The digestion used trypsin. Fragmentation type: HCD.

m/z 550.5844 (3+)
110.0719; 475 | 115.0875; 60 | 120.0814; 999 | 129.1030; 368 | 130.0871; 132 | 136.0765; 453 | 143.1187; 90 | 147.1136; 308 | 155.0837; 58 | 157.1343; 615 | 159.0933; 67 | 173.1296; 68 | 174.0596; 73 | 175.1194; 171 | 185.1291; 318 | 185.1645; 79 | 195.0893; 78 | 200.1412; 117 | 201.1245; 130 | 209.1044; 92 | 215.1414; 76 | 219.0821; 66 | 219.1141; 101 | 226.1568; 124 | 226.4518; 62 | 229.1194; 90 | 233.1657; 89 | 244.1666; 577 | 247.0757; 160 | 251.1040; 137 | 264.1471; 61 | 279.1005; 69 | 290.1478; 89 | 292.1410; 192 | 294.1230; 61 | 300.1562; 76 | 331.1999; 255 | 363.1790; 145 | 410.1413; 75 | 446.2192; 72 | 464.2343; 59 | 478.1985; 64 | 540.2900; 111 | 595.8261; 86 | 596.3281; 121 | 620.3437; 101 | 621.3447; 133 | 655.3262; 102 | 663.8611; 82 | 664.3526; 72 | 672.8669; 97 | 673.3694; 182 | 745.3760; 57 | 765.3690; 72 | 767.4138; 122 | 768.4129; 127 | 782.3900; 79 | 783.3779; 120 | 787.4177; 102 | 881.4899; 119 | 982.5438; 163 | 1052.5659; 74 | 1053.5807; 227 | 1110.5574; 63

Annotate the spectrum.
175.1194 y1; 290.1478 y2; 540.2900 y4; 782.3900 y6; 247.0757 b2; 410.1413 b3; 765.3690 y6-17; 219.0821 a2; 110.0719 immonium H; 136.0765 immonium Y

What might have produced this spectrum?
MDYMDLVQNHIDR, very high, 98%

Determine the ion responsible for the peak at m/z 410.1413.
The identity of the m/z 410.1413 peak is b3: the first 3 residues (MDY), charge 1+.

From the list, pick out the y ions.
y1, y2, y4 and y6.

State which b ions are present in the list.
b2 and b3.

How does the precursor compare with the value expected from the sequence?
m/z (calc) = 550.5852; error = -1.4 ppm.